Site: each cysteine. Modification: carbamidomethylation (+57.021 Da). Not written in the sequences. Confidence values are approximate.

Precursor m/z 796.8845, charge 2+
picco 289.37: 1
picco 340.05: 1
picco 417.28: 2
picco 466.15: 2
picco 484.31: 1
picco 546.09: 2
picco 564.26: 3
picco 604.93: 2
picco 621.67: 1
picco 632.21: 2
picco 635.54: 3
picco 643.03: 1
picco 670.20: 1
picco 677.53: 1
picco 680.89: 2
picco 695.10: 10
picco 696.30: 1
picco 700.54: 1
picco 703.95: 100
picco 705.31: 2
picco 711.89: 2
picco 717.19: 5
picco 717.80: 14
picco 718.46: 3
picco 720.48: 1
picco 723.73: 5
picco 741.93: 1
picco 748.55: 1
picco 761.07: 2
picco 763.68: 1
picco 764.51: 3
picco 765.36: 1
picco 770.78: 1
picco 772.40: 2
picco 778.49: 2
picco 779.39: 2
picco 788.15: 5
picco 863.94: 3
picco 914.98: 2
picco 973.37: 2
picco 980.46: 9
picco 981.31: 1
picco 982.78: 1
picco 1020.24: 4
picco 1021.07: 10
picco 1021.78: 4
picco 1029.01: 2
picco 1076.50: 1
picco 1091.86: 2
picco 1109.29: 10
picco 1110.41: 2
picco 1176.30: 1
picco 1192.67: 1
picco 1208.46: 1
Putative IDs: {"ADPTVESEEAFKNR": "high"}
Modified residues: none; Elemental formula: C67H105N19O26; Error: +4.2 ppm; Intensity explained: 58%; Backbone bonds with an ion: 6 of 13; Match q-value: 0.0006; From protein: Mortality factor 4-like protein 2 (MORF4L2, Q15014); Organism: Homo sapiens; Observed mass: 1591.754 Da; Order taken from the database: A1-D2, P3-V5, S7-E8, F11-R14
Fragment ions: b5-H2O (466.15) | y4 (564.26) | y5 (635.54) | y12-H2O++ (695.10) | y12++ (703.95) | y6 (764.51) | y6 isotope (765.36) | y8 (980.46) | y8 isotope (981.31) | y9 (1109.29) | y9 isotope (1110.41)

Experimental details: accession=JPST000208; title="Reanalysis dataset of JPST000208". Organism of origin: Homo sapiens. Experimental condition: material: cultured cells; health: colorectal cancer; mixed cell lines: SW480 (non-metastatic) and SW620 (metastatic). The proteins were cleaved with trypsin. MS used: LTQ Orbitrap Velos. Fragment masses are of low resolution, good to about 0.5 m/z.